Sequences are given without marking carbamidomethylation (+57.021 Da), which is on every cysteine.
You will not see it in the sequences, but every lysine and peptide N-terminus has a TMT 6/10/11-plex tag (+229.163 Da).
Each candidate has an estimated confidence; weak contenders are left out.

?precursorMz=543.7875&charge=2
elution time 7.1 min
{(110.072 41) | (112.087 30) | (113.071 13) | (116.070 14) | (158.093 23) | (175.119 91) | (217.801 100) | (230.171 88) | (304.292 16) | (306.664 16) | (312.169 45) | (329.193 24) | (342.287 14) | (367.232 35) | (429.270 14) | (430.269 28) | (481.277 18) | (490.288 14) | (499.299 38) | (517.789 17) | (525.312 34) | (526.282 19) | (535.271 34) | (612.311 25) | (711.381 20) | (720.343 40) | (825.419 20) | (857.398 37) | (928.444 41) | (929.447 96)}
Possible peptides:
1. HNMVNSR, probability 99%
Calculated mass: 1085.5603 Da
From protein: Sulfhydryl oxidase (Qsox2, D3ZP13)
Species: Rattus norvegicus
Precursor neutral mass: 1085.560 Da
Explained peaks:
immonium H: 110.072
immonium R-NH3: 112.087
y1-NH3: 158.093
y1: 175.119
cleaved tag: 230.171
b1: 367.232
b2: 481.277
parent-NH3++: 535.271
b3: 612.311
b4: 711.381
y6: 720.343
b5: 825.419

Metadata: The sample was taken from Rattus norvegicus. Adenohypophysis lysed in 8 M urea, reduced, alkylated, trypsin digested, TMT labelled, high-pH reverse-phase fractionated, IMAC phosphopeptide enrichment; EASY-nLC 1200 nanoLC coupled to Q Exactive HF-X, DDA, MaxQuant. Conditions of this sample: material: adenohypophysis; multiplexed conditions: negative control and GnRH (gonadorelin) treated. Proteolysis: trypsin. How were the ions fragmented? By HCD.